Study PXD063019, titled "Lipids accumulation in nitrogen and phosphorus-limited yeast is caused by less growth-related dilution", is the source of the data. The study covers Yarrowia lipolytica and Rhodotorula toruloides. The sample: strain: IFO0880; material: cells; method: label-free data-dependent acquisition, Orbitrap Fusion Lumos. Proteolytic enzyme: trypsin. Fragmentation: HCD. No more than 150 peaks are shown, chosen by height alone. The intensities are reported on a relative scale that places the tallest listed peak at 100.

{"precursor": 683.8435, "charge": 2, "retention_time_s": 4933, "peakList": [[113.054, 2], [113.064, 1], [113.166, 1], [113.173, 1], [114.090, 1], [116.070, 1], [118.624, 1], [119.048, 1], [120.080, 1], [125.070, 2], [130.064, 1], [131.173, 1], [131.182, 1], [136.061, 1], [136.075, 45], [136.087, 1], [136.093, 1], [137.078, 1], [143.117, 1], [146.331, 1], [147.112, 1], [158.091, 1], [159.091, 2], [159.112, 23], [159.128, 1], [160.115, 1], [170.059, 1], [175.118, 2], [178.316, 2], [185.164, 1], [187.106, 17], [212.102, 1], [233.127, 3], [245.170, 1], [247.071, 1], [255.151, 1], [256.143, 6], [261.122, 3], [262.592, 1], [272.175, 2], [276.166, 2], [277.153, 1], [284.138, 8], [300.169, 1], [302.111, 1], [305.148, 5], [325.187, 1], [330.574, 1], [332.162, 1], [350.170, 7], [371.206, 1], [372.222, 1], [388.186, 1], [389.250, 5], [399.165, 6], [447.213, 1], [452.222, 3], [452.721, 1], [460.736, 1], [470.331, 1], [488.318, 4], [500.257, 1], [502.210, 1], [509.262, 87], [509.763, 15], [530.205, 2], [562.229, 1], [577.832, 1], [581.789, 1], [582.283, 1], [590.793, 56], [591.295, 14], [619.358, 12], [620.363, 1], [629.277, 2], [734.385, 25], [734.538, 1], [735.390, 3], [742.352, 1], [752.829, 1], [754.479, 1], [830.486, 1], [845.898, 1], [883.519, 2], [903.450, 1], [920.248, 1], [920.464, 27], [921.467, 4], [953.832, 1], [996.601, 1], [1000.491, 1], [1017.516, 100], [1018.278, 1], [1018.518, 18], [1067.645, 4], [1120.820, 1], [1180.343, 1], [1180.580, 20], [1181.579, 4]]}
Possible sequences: {"SVYPWDMVLTR": "almost certain"}
Mods: none
Formula: C63H95N15O17S
Calculated monoisotopic mass: 1365.6751 Da
Error: -1.9 ppm
Explained intensity: 92%
Bond coverage: 9 of 10
Observed mass: 1365.672 Da
Marked peaks:
imm(Y) 136.075
imm(Y) isotope 137.078
y1-NH3 158.091
imm(W) 159.091
a2 159.112
a2 isotope 160.115
y1 175.118
b2 187.106
internal YP-CO 233.127
internal PW-CO 256.143
internal YP 261.122
y2 276.166
internal PW 284.138
internal WD 302.111
b3-H2O 332.162
b3 350.170
y3-NH3 372.222
y3 389.250
internal PWD 399.165
y7-NH3 2+ 452.222
y7-NH3 2+ isotope 452.721
y7 2+ 460.736
y4 488.318
y8-H2O 2+ 500.257
y8 2+ 509.262
y8 2+ isotope 509.763
internal PWDM 530.205
internal YPWD 562.229
y9-H2O 2+ 581.789
y9-NH3 2+ 582.283
y9 2+ 590.793
y9 2+ isotope 591.295
y5 619.358
y5 isotope 620.363
internal PWDMV 629.277
y6 734.385
y6 isotope 735.390
internal PWDMVL 742.352
y7 920.464
y7 isotope 921.467
y8-NH3 1000.491
y8 1017.516
y8 isotope 1018.518
y9 1180.580
y9 isotope 1181.579